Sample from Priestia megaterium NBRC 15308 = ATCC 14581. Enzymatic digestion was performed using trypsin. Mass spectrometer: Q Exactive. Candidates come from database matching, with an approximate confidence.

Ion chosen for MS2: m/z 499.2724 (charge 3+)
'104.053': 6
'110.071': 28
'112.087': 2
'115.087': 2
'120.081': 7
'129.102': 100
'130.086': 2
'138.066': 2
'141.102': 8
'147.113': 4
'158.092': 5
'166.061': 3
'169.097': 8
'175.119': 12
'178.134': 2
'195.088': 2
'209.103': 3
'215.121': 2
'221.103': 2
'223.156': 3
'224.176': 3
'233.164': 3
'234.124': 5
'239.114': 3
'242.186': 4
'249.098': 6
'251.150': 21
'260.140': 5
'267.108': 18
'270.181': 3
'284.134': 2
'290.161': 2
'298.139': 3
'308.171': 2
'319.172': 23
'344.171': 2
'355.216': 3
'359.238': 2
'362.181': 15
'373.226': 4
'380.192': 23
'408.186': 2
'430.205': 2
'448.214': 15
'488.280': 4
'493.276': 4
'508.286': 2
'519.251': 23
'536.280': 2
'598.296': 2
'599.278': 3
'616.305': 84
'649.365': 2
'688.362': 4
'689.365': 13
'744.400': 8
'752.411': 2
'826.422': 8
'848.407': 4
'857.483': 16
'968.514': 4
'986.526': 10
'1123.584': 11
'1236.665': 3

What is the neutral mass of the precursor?
The m/z less the proton mass (1.00728), all multiplied by 3, is 1494.795 Da.

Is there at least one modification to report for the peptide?
The answer is no.

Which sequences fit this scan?
MKLHELKPAEGSR
Reliability: confident

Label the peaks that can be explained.
104.05  immonium M
110.07  immonium H
112.09  immonium R-NH3
141.10  PA-CO internal
158.09  y(1)-NH3
169.10  PA internal
175.12  y(1)
223.16  LH-CO internal
239.11  HE-CO internal
242.19  KL internal
249.10  HE-H2O internal
251.15  LH internal
260.14  b(2)
267.11  HE internal
298.14  PAE internal
319.17  y(3)
355.22  b(3)-H2O
362.18  LHE-H2O internal
373.23  b(3)
380.19  LHE internal
430.21  y(4)-H2O
448.21  y(4)
493.28  LHEL internal
508.29  KLHE internal
519.25  y(5)
598.30  y(6)-H2O
599.28  y(6)-NH3
616.31  y(6)
744.40  y(7)
752.41  b(6)
857.48  y(8)
968.51  y(9)-H2O
986.53  y(9)
1123.58  y(10)
1236.67  y(11)
Probable second peptide in the scan: LGHAEEIAR, charge 2, m/z 498.27; its peaks: b(3) 308.17, y(3) 359.24, y(4) 488.28, y(6) 688.36